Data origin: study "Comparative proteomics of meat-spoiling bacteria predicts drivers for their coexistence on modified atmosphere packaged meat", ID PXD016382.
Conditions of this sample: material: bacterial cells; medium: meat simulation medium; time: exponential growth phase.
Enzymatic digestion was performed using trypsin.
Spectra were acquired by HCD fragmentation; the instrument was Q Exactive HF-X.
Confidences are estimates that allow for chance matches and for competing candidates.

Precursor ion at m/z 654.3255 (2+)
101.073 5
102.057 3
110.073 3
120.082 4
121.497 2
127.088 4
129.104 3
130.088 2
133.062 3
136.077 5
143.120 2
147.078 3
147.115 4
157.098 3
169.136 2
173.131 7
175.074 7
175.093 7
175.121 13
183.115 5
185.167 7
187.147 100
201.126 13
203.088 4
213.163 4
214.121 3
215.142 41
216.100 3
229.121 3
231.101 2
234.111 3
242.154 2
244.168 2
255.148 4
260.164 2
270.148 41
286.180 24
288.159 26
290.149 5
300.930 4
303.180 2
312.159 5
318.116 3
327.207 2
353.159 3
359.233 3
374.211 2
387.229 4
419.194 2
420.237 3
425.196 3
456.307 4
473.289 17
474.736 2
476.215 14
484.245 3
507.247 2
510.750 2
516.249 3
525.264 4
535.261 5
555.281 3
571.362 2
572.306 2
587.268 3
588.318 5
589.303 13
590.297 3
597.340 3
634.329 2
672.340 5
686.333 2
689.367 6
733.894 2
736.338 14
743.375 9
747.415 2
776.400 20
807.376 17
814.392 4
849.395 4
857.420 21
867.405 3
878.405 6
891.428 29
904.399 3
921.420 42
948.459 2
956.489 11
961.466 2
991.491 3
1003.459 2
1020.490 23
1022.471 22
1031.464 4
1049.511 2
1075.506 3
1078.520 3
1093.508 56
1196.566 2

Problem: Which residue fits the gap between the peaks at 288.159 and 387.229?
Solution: Peak-to-peak difference 99.070; matches valine (V), residue mass 99.068.

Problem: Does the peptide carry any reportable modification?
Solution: Yes, the peptide is modified: oxidation on M7.

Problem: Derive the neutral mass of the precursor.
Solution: Applying (m/z − 1.00728) × 2 yields 1306.636 Da.

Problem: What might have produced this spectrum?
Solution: {"SSIVNAM(ox)LGEDR": 0.99}

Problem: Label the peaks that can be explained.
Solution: 102.057 [E immonium], 147.078 [a2], 175.074 [b2], 175.121 [y1], 260.164 [a3], 270.148 [b3-H2O], 288.159 [b3], 290.149 [y2], 327.207 [IVN internal], 359.233 [a4], 387.229 [b4], 419.194 [y3], 476.215 [y4], 484.245 [b5-NH3], 510.750 [y9^2+], 555.281 [b6-NH3], 572.306 [b6], 589.303 [y5], 672.340 [y6-CH4SO], 736.338 [y6], 743.375 [y7-CH4SO], 807.376 [y7], 857.420 [y8-CH4SO], 904.399 [y8-NH3], 921.420 [y8], 956.489 [y9-CH4SO], 1003.459 [y9-NH3], 1020.490 [y9]